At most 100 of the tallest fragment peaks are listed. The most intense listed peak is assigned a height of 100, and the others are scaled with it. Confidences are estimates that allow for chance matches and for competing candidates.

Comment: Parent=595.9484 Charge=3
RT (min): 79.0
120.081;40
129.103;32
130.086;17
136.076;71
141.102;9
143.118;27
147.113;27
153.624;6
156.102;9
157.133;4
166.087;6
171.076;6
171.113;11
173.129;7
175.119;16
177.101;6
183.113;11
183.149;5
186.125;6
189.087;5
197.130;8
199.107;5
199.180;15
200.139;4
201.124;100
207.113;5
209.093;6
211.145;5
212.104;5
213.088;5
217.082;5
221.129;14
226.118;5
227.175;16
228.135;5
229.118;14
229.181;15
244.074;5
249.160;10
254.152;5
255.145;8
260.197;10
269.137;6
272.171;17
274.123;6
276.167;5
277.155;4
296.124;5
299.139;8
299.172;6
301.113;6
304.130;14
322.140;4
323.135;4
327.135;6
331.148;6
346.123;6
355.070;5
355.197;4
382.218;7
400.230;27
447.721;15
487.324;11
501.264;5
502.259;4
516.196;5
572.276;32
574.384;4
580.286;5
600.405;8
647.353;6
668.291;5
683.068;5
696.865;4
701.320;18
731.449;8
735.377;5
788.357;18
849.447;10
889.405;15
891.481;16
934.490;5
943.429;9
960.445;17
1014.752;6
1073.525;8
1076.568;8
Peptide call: DIGTYYLATSEGDQPR - 99%
Modifications: none | Calculated mass: 1784.8217 Da | Mass error: +0.9 ppm | Share of listed intensity explained: 40% | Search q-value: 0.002 | Measured neutral mass: 1784.823 Da
Marked peaks: imm. Y = 136.08; y(1) = 175.12; a(2) = 201.12; b(2) = 229.12; y(2)-NH3 = 255.15; y(2) = 272.17; int GDQ = 301.11; int GTY-H2O = 304.13; int GTY = 322.14; y(3)-H2O = 382.22; y(3) = 400.23; y(5) = 572.28; y(6) = 701.32; y(7) = 788.36; y(8) = 889.41; y(9) = 960.45; y(10) = 1073.53

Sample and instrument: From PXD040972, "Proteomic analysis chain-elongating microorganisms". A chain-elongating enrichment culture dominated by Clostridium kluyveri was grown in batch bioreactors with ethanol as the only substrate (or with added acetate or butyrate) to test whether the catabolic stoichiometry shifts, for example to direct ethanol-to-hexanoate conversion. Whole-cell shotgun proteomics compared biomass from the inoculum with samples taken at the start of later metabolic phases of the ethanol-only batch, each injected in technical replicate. The sample: organism: Clostridium kluyveri-dominated enrichment culture; material: cell pellet; medium: mineral medium. The proteins were cleaved with trypsin. Fragmentation: HCD; instrument: Q Exactive.